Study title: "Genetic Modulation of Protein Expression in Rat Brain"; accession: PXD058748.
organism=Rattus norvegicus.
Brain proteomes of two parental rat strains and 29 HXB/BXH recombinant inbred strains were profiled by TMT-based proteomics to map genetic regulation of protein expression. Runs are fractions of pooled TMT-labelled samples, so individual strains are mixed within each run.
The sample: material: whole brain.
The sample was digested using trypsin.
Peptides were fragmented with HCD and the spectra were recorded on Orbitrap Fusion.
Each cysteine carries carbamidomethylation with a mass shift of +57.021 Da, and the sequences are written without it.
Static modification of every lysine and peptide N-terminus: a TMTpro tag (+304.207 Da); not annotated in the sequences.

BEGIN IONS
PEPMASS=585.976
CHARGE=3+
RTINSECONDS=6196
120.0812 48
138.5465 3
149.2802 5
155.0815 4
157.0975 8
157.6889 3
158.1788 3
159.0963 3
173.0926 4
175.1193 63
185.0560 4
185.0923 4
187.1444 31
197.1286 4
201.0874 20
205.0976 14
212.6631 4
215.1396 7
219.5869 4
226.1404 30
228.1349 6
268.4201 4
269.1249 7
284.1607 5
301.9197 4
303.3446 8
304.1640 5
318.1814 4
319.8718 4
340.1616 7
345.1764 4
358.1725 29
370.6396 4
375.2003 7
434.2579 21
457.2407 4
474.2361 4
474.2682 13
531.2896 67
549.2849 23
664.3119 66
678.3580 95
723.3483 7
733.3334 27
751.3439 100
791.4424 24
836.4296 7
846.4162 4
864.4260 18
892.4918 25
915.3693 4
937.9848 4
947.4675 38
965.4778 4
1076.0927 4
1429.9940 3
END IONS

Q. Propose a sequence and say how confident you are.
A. EDDSLTIFGVAER
Confidence: very strong, 99%
Runners-up: none

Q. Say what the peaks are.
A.
175.1193	y1
304.1640	y2
375.2003	y3
474.2682	y4
531.2896	y5
678.3580	y6
791.4424	y7
892.4918	y8
434.2579	b1
549.2849	b2
664.3119	b3
751.3439	b4
864.4260	b5
965.4778	b6
358.1725	y3-NH3
457.2407	y4-NH3
733.3334	b4-H2O
846.4162	b5-H2O
947.4675	b6-H2O
723.3483	a4
836.4296	a5
157.0975	GV internal
173.0926	AE-CO internal
187.1444	LT-CO internal
197.1286	LT-H2O internal
201.0874	AE internal
205.0976	FG internal
215.1396	LT internal
228.1349	GVA internal
318.1814	IFG internal
120.0812	imm(F)

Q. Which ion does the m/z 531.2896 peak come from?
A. The peak at m/z 531.2896 is y5: the last 5 residues (GVAER), charge 1+.

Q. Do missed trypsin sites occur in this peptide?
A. The peptide contains none.

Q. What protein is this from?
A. Neurofascin (Nfasc, P97685), residues 573 to 585.